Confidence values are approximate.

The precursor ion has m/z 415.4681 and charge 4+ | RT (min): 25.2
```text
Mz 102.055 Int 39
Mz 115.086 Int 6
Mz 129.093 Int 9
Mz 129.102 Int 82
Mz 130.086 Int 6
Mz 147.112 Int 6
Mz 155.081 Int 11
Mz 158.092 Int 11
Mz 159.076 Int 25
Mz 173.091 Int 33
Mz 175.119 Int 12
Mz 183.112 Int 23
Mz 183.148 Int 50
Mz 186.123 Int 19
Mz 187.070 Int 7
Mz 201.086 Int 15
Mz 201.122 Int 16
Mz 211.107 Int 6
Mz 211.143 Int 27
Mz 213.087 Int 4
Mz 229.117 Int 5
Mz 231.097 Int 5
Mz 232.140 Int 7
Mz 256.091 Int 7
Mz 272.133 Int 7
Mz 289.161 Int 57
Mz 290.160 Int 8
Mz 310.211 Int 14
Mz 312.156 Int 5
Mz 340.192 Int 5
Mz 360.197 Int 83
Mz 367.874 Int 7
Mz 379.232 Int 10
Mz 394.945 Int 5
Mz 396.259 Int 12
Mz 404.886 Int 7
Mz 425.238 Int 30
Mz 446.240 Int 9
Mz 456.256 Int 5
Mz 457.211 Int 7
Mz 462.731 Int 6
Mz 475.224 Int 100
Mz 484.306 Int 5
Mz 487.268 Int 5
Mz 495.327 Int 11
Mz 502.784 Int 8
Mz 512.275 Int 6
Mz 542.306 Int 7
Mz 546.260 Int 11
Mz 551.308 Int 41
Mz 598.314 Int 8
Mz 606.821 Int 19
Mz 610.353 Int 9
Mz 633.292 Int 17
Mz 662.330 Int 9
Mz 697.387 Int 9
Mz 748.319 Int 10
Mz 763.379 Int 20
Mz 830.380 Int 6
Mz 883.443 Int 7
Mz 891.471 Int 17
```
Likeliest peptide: AEEVEPLKTEKEEK [99%]
Mass error: +1.4 ppm | Backbone bonds with an ion: 7 of 13 | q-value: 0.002 | Order not fixed by the main ion series: A1-E2, E3-E5, E10-E13
Labelled peaks: [(147.11, "y(1)"), (662.33, "y(5)"), (763.38, "y(6)"), (891.47, "y(7)"), (446.24, "y(7)^2"), (502.78, "y(8)^2"), (551.31, "y(9)^2"), (367.87, "y(9)^3"), (201.09, "b(2)"), (129.10, "y(1)-18"), (130.09, "y(1)-17"), (542.31, "y(9)-18^2"), (606.82, "y(10)-18^2"), (173.09, "a(2)"), (102.06, "imm. E")]

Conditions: The analysed material came from Blautia producta ATCC 27340 = DSM 2950. Experimental condition: strain: DSM 2950; genome: CP039126; material: cells; time: exponential phase; medium: YCFA; extract: low-molecular-weight fraction, basic depletion (ACN/TEAB). Digestion enzyme: trypsin. Precursors were fragmented using HCD.